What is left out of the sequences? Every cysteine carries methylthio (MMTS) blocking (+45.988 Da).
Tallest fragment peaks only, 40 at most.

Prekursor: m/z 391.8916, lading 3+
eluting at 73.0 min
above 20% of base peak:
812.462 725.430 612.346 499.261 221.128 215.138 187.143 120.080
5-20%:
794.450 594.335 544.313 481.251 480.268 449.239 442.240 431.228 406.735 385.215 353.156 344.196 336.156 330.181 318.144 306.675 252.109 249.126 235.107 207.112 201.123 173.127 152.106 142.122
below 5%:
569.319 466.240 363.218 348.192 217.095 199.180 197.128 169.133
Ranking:
#1 LTFSLLGGHTK, 0.99
Modifications: none; Precursor error: -2.0 ppm; Explained intensity: 85%; Bonds covered: 7 of 10; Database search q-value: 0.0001
Annotation:
mz,ion
120.080,immonium F
173.127,int. SL-CO
187.143,a2
197.128,b2-H2O
201.123,int. SL
207.112,int. FS-CO
215.138,b2
217.095,int. FS-H2O
235.107,int. FS
252.109,int. GGH
306.675,y6 2+
318.144,int. TFS-H2O
330.181,int. FSL-H2O
336.156,int. TFS
344.196,b3-H2O
348.192,int. FSL
353.156,int. GGHT
363.218,y7 2+
385.215,y3
406.735,y8 2+
431.228,b4-H2O
442.240,y4
449.239,b4
480.268,y9 2+
481.251,y5-H2O
499.261,y5
544.313,b5-H2O
594.335,y6-H2O
612.346,y6
725.430,y7
794.450,y8-H2O
812.462,y8

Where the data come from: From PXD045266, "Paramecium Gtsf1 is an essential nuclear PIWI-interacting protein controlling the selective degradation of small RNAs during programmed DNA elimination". Species sampled: Paramecium triaurelia. Conditions of this sample: strain: 51; material: whole cells; time: about 1.5 h before onset of autogamy; extract: anti-FLAG immunoprecipitation. The proteins underwent trypsin digestion. Spectra from LTQ Orbitrap Elite.